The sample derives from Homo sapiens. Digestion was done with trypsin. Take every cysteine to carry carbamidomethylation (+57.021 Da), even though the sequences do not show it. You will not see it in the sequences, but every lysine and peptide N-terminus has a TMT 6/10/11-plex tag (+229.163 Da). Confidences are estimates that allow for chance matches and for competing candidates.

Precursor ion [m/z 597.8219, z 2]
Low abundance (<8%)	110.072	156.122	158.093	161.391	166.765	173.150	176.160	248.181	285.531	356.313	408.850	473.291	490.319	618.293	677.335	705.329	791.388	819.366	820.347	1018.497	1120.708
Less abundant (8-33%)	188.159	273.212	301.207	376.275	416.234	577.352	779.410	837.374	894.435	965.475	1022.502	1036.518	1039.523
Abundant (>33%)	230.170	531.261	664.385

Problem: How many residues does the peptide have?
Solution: It contains 7 residues.

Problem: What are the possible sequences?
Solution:
  ADDSSNK (99%)

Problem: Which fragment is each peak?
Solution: {"230.170": "tag ion", "531.261": "b3", "664.385": "y4", "416.234": "b2", "376.275": "y1", "779.410": "y5", "273.212": "a1", "894.435": "y6", "301.207": "b1", "577.352": "y3", "618.293": "b4", "705.329": "b5", "819.366": "b6", "490.319": "y2", "473.291": "y2-NH3", "677.335": "a5"}

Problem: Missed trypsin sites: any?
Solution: No missed sites.

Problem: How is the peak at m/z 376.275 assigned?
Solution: The signal at m/z 376.275 is annotated y1: the last residue (K), charge 1+.